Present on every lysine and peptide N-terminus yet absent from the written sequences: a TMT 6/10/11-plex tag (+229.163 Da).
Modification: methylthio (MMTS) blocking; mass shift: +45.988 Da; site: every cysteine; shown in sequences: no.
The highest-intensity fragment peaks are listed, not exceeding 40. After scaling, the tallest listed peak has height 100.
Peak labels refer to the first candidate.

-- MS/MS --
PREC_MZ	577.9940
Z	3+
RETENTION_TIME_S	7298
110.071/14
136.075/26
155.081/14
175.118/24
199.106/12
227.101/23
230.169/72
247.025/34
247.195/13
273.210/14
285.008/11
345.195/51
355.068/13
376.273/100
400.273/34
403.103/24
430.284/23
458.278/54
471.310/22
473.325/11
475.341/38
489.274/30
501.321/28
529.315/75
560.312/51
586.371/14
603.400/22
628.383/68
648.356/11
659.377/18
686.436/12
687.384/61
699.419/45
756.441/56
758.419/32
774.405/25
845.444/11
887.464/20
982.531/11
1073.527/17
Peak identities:
mz,ion
376.273,y1+
475.341,y2+
603.400,y3+
345.195,b1+
458.278,b2+
529.315,b3+
628.383,b4+
699.419,b5+
756.441,b6+
982.531,b8+
586.371,y3-NH3+
686.436,y4-CH4SO+
430.284,a2+
501.321,a3+
155.081,int(GP)
199.106,int(PE-CO)
227.101,int(PE)
230.169,tag ion
Likeliest peptide: DLAVAGPEM(ox)QVK
Probability: 99%
Chemical formula: C70[13C]8H132N16[15N]2O23S
Intensity explained: 58%
Bonds covered: 10 of 11
Order taken from the database: P7-E8

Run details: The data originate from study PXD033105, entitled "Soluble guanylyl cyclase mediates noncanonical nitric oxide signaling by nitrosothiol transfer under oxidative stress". Species in the dataset: Mus musculus and Rattus norvegicus. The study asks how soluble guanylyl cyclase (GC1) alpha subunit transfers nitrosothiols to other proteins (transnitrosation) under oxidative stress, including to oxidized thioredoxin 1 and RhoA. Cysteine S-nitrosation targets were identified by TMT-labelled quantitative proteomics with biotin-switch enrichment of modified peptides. Enzymatic digestion was performed using trypsin. These spectra were measured on Q Exactive HF.